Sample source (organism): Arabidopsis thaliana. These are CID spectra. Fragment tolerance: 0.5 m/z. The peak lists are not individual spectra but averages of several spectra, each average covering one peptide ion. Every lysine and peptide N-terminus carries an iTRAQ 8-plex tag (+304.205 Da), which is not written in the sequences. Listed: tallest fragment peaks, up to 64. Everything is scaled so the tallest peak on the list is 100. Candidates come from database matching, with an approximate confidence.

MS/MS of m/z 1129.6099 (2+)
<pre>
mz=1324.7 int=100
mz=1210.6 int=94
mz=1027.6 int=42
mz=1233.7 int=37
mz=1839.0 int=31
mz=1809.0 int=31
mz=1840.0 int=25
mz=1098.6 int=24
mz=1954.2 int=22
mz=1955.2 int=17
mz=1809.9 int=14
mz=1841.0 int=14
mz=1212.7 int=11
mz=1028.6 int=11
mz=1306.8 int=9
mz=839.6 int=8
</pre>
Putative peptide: DGGTYIDAILPGGSADK
Est. probability: 0.60
Annotation: 1210.6 b9, 1839.0 y16, 1840.0 y16 isotope